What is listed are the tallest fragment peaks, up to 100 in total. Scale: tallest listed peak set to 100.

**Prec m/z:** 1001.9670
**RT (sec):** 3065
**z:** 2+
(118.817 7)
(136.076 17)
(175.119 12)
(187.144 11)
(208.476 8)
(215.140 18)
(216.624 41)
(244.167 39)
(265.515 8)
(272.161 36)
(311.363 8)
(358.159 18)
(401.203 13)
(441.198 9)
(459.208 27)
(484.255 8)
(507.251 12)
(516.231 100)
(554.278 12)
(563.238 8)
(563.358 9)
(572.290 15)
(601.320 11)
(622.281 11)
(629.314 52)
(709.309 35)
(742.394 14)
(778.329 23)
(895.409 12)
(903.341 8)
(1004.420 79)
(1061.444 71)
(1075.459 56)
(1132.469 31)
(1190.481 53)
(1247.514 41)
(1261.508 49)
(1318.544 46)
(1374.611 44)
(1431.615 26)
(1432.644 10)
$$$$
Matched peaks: y1 (175.119) | a2 (244.167) | b2 (272.161) | internal LED (358.159) | b3 (401.203) | b4 (516.231) | y4 (563.238) | a5 (601.320) | b5 (629.314) | b6 (742.394) | y6 (778.329) | y8 (1004.420) | y9 (1075.459) | y10 (1190.481) | y11 (1261.508) | y12 (1374.611)
Peptide: (+57.02)-TLEDILADAPESQNNC(+57.02)R, 50% / TLE(+57.02)DILADAPESQNNC(+57.02)R, 15%
Measured neutral mass: 2001.919 Da

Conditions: This sample is of Homo sapiens origin. Digestion enzyme: trypsin. Acquired on Q Exactive with HCD.